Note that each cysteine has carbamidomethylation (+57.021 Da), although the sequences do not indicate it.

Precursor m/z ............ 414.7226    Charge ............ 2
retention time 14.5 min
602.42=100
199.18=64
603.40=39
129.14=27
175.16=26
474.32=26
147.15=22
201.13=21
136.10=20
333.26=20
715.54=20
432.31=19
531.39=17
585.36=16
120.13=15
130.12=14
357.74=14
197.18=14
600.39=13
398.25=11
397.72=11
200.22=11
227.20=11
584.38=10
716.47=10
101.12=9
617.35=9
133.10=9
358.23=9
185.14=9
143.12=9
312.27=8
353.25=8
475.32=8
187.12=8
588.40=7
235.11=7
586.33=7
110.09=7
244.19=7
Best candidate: NPGINWK
Estimated confidence: 90%
Could also be: nothing close
PTMs: none; Chemical formula: C38H57N11O10; Theoretical neutral mass: 827.4290 Da; Precursor error: +2.0 ppm; Backbone bonds with an ion: 4 of 6; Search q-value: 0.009; Precursor neutral mass: 827.431 Da; Residues the ladder does not order: G3-N5
Assignments: y1-H2O = 129.14, y1 = 147.15, y2 = 333.26, y6++ = 357.74, y5-NH3 = 600.39, y5 = 617.35

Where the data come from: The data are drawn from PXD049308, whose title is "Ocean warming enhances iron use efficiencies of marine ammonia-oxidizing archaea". The biological source of the sample is Nitrosopumilus maritimus SCM1. Digestion enzyme: trypsin. Data acquired on Orbitrap Fusion. Fragment m/z values are accurate only to about 0.5.